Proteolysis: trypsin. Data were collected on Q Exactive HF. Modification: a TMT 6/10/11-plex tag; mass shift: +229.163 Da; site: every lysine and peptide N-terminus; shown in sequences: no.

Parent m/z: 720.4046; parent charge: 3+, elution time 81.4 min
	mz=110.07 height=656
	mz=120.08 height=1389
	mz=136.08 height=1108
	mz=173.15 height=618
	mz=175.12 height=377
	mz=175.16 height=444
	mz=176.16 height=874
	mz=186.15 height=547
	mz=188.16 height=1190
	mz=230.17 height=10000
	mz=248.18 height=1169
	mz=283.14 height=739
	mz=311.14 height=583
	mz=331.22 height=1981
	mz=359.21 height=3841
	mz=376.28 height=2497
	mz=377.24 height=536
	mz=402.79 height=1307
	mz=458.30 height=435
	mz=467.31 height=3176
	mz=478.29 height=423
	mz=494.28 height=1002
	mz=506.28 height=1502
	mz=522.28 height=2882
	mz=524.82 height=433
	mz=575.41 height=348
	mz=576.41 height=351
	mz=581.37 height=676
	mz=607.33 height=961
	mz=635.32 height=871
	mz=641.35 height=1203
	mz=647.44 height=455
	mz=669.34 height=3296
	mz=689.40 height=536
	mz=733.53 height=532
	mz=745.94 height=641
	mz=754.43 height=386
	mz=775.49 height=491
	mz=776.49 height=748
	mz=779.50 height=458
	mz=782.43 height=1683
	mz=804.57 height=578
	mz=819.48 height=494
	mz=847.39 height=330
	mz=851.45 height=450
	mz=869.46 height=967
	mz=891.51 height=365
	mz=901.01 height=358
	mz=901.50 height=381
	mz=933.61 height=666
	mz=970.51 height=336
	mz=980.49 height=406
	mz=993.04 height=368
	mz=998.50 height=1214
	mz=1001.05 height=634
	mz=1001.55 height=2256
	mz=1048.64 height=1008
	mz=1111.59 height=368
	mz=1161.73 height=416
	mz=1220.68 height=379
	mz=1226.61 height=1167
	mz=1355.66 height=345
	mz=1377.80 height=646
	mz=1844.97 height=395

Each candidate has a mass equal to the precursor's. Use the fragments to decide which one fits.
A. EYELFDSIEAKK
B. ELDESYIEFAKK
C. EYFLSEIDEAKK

EYFLSEIDEAKK, listed as C.

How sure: 99%
Matched peaks:
imm. F	120.08
imm. Y	136.08
tag ion	230.17
int YF-CO	283.14
int YF	311.14
a1	331.22
b1	359.21
y1	376.28
y3++	402.79
y4-H2O++	458.30
y4++	467.31
a2	494.28
b2	522.28
y5++	524.82
y6++	581.37
a3	641.35
b3	669.34
y8++	689.40
y2	733.53
y9++	745.94
a4	754.43
b4	782.43
y3	804.57
y10++	819.48
b5-H2O	851.45
b5	869.46
y11++	901.01
y4	933.61
a6	970.51
b6-H2O	980.49
b6	998.50
y5	1048.64
b7	1111.59
y6	1161.73
b8	1226.61
b9	1355.66
y8	1377.80